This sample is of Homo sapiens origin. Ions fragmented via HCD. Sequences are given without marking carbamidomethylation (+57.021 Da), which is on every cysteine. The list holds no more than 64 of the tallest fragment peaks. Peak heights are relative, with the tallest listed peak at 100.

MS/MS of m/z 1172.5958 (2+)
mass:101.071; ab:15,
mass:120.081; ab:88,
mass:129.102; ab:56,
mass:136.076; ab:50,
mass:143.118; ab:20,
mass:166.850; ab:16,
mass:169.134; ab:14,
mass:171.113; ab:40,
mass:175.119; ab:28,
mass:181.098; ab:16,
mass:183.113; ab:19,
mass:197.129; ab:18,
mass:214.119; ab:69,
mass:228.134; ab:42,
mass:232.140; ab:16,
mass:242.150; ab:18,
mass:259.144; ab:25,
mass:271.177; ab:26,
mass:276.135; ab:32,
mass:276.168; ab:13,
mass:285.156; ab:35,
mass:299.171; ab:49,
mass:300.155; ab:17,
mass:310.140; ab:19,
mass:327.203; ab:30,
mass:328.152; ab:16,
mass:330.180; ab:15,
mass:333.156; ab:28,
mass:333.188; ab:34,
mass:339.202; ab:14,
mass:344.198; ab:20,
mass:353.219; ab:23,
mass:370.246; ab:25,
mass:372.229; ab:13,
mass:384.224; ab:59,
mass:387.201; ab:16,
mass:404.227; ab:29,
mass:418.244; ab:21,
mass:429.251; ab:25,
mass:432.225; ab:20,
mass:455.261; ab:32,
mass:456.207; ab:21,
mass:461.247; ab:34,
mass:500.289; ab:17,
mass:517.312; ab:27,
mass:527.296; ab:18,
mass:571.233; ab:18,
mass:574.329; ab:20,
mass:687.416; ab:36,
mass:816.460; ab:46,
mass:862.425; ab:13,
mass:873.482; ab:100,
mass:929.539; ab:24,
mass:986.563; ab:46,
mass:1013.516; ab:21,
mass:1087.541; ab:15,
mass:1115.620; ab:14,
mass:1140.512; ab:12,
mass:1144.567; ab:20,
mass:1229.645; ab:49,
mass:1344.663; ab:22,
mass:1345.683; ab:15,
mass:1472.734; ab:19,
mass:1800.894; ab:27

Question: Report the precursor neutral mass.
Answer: From (m/z − 1.00728) × 2 we get 2343.177 Da.

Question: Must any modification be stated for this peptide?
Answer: None to report.

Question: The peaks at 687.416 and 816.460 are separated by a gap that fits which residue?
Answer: The separation is 129.044, consistent with glutamate (E) at residue mass 129.043.

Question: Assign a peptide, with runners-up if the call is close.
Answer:
* VGIGAFPTEQDNEIGELLQTRG (0.99)

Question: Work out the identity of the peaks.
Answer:
101.071,immonium Q
120.081,immonium F
129.102,a2
228.134,internal-GIG
232.140,y2
242.150,internal-IGA
276.135,internal-GAF
299.171,internal-GIGA
300.155,internal-EIG
310.140,internal-PTE-18
327.203,b4
328.152,internal-PTE
333.188,y3
456.207,internal-PTEQ
461.247,y4
527.296,b6-18
571.233,internal-PTEQD
574.329,y5
687.416,y6
816.460,y7
873.482,y8
986.563,y9
1115.620,y10
1229.645,y11
1344.663,y12
1472.734,y13

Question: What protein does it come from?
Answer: Adenylosuccinate synthetase isozyme 2 (ADSS2, P30520), residues 304 to 325.

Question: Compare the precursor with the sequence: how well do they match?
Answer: Error in ppm: +2.7 (calculated m/z 1172.5926).

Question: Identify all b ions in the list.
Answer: b4.

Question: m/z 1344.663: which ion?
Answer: m/z 1344.663 = y12; the last 12 residues (DNEIGELLQTRG), charge 1+.